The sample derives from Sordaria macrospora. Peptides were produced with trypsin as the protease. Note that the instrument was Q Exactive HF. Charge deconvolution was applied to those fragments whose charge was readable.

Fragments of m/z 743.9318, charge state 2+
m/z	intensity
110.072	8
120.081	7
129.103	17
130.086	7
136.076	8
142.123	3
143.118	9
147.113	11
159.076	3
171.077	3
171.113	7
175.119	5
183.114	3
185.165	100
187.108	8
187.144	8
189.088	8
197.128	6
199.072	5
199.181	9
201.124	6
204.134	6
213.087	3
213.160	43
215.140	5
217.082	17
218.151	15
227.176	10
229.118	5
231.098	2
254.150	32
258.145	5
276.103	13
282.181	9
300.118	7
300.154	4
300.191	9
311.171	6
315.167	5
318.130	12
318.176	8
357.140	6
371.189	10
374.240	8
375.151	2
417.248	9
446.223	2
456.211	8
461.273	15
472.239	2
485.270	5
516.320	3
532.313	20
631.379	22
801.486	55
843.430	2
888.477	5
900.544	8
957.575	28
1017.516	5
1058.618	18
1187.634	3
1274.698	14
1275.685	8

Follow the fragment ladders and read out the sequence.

Neutral mass 1485.849 Da (precursor m/z 743.9318, 2+).

The y series is read from the C-terminus and starts from water plus a proton (19.018):
y1 147.113: +128.095 = K
y2 218.151: +71.038 = A
y 374.240: +156.089 = a gap (could be R, or G + V, in either order)
y 461.273: +87.033 = S
y 532.313: +71.040 = A
y 631.379: +99.066 = V
y 801.486: +170.107 = a gap (could be A + V, or G + L/I, in either order)
y 900.544: +99.058 = V
y 957.575: +57.031 = G
y 1058.618: +101.043 = T
y 1274.698: +216.080 = a gap (could be D + T, or E + S, in either order)
How far from the last y ion to MH+? 212.16 = a gap (could be L/I + V, in either order)

b fragments, read from the N-terminus, starting with one proton (1.007):
b2 213.160: +212.153 = a gap (could be L/I + V, in either order)
b3 300.191: +87.031 = S

Across the two ladders, b 300.191 to the complement of y 1058.618: 129.05 = E

What the steps support is {212.153}SETGV{170.107}VAS{156.089}AK; they leave the rest open.

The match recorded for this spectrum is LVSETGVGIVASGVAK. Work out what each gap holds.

Gap 212.153 -> LV (212.152)
Gap 170.107 -> GI (170.106)
Gap 156.089 -> GV (156.090)
Calculated mass 1485.840 Da; observed 1485.849 Da.

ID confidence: fairly high
Interpreted peaks: 129.103 -> y1-H2O; 130.086 -> y1-NH3; 143.118 -> GI-CO internal; 147.113 -> y1; 159.076 -> TG internal; 171.113 -> GI internal; 185.165 -> a2; 187.108 -> VS internal; 189.088 -> SE-CO internal; 199.072 -> SE-H2O internal; 201.124 -> y2-NH3; 213.087 -> ET-H2O internal; 213.160 -> b2; 217.082 -> SE internal; 218.151 -> y2; 231.098 -> ET internal; 258.145 -> TGV internal; 282.181 -> b3-H2O; 300.118 -> SET-H2O internal; 300.191 -> b3; 315.167 -> TGVG internal; 318.130 -> SET internal; 374.240 -> y4; 375.151 -> SETG internal; 461.273 -> y5; 532.313 -> y6; 631.379 -> y7; 801.486 -> y9; 900.544 -> y10; 957.575 -> y11; 1058.618 -> y12; 1274.698 -> y14